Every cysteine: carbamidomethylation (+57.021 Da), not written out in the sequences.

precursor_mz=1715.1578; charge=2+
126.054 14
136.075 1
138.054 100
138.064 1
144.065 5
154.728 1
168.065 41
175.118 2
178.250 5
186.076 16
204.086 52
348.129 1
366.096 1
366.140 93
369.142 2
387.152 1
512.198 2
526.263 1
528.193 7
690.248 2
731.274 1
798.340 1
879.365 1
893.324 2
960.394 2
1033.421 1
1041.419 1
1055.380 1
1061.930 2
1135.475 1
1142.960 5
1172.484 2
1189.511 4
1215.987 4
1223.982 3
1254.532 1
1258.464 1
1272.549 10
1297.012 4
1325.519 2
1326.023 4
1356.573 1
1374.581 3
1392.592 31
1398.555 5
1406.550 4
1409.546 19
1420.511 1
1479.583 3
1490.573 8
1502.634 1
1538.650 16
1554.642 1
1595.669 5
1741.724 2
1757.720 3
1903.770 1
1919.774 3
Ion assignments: y1 +R 175.118 | y4 +STY 526.263 | b3 +EEQ 387.152 | b3-18 369.142 | HexNAc fragment 138.054 | HexNAc fragment 144.065 | HexNAc-2H2O 168.065 | HexNAc-H2O 186.076 | HexNAc 204.086 | HexHexNAc 366.140 | HexHexNAcFuc 512.198 | Hex2HexNAc 528.193 | Y2(2+) 798.340 | Y3(2+) 879.365 | Y4(2+) 960.394 | Y5(2+) 1041.419 | Y0 1189.511 | Y1 1392.592 | Y1+Fuc 1538.650 | Y2 1595.669 | Y2+Fuc 1741.724 | Y3 1757.720 | Y4 1919.774 | immonium Y 136.075
Peptide matches:
1. EEQYNSTYR, glycosylated (about 2239 Da of glycan, composition uncertain), taking the precursor as the M+1 isotope peak [0.90]
Precursor neutral mass: 3428.301 Da

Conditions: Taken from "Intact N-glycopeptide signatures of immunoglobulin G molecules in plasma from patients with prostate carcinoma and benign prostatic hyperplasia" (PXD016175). The sample is from Homo sapiens. Plasma IgG purified, digested by FASP (DTT reduction, IAA alkylation, trypsin), intact N-glycopeptides enriched with HILIC, label-free LC-MS/MS on Orbitrap Fusion Lumos (52 min gradient); pGlyco 2.0 and MaxQuant analysis. Conditions of this sample: material: blood plasma, purified IgG; clinical group: prostate carcinoma; extract: HILIC N-glycopeptide enrichment. Proteins were cut into peptides with trypsin. Instrument: Orbitrap Fusion Lumos (fragmentation by HCD).